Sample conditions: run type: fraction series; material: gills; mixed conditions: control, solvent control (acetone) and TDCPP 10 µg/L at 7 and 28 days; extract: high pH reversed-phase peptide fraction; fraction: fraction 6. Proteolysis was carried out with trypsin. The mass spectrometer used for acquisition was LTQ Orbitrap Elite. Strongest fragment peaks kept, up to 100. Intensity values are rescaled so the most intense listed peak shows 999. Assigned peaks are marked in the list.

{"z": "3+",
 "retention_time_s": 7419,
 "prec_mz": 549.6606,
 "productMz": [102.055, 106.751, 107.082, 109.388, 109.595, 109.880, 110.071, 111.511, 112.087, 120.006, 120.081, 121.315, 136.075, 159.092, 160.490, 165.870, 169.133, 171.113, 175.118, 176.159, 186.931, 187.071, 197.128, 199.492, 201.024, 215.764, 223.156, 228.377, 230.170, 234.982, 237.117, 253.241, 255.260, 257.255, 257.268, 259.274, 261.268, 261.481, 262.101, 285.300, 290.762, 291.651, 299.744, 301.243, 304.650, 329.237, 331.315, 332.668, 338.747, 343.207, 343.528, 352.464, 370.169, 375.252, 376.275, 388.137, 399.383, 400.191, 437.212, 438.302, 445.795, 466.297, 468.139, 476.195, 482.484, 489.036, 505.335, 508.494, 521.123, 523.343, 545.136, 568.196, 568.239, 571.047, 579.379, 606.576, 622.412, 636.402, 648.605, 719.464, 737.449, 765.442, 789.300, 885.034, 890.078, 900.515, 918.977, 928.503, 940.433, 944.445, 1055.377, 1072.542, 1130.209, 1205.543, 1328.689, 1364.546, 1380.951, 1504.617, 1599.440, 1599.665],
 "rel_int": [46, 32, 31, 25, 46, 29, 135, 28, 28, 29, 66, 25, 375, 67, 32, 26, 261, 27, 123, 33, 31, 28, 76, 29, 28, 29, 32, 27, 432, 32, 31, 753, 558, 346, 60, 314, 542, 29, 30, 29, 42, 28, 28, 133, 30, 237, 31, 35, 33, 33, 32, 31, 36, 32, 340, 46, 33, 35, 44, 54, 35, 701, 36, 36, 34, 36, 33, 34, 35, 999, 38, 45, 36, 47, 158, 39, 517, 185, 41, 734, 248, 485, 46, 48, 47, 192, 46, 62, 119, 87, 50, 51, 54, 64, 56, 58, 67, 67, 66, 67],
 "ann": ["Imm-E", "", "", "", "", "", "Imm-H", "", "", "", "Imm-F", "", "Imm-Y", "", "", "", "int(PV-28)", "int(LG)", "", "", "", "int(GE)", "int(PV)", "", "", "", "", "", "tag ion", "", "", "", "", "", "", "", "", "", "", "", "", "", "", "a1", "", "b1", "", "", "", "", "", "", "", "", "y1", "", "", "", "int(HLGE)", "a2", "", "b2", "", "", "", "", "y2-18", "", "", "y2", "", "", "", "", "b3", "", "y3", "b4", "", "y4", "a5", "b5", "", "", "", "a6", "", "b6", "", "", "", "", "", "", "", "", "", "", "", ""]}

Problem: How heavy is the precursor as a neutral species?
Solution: The expression (m/z − 1.00728) × 3 evaluates to 1645.960 Da.

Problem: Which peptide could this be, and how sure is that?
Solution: [TMT6plex]-VHLGEYPVFK[TMT6plex]
Confidence: near certain, 99%